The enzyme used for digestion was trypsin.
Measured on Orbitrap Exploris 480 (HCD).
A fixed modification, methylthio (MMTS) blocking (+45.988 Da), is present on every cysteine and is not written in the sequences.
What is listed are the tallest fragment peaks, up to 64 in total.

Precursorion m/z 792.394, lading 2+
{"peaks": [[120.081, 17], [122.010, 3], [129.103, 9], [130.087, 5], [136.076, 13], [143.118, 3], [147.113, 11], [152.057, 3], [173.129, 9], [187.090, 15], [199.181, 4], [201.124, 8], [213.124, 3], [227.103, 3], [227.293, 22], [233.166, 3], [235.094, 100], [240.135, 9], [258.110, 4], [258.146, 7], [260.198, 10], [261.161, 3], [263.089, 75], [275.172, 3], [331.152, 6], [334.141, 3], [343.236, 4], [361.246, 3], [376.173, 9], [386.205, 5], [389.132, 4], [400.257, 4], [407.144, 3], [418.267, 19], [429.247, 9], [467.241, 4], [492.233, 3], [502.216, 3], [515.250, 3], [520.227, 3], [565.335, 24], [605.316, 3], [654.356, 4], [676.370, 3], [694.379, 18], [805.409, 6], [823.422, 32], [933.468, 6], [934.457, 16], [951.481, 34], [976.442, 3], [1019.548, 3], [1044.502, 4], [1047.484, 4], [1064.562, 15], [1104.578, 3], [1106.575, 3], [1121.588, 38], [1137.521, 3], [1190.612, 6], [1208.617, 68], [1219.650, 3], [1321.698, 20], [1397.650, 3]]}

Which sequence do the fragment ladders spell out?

The precursor has m/z 792.394 and charge 2+, which gives a neutral mass of 1582.773 Da.

The y series is read from the C-terminus and starts from water plus a proton (19.018):
y1 147.113: +128.095 = K
y2 260.198: +113.085 = L/I
y3 361.246: +101.048 = T
y4 418.267: +57.021 = G
y5 565.335: +147.068 = F
y6 694.379: +129.044 = E
y7 823.422: +129.043 = E
y8 951.481: +128.059 = Q
y9 1064.562: +113.081 = L/I
y10 1121.588: +57.026 = G
y11 1208.617: +87.029 = S
y12 1321.698: +113.081 = L/I
From: last y ion; to: whole peptide (MH+); difference: 262.08 = maybe C(+45.99) + L/I, or D + F, or M + M; order not shown

We read the b series from the N-terminus, starting from a proton (1.007):
b2 263.089: +262.082 = maybe C(+45.99) + L/I, or D + F, or D + M(+15.99), or M + M; order not shown
b3 376.173: +113.084 = L/I
b5 520.227: +144.054 = maybe G + S; order not shown

Together the steps give <gap 262.082>LSGLQEEFGTLK, with each open stretch written as its mass. I and L are not distinguished.

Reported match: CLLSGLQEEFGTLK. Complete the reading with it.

- C(+45.99)L: calculated 262.081, observed 262.082
Whole peptide: calculated 1582.774 Da, measured 1582.773.

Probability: 99%
Annotation: 147.11 (y1); 260.20 (y2); 361.25 (y3); 418.27 (y4); 565.34 (y5); 694.38 (y6); 823.42 (y7); 951.48 (y8); 1064.56 (y9); 1121.59 (y10); 1208.62 (y11); 1321.70 (y12); 263.09 (b2); 376.17 (b3); 520.23 (b5); 129.10 (y1-H2O); 130.09 (y1-NH3); 343.24 (y3-H2O); 400.26 (y4-H2O); 676.37 (y6-H2O); 805.41 (y7-H2O); 933.47 (y8-H2O); 934.46 (y8-NH3); 467.24 (y8-H2O++); 1190.61 (y11-H2O); 502.22 (b5-H2O); 122.01 (a1); 235.09 (a2); 492.23 (a5); 173.13 (internal LS-CO); 201.12 (internal LS); 240.14 (internal LSG-H2O); 258.11 (internal QE); 258.15 (internal LSG); 334.14 (internal EFG); 386.21 (internal SGLQ); 120.08 (imm. F)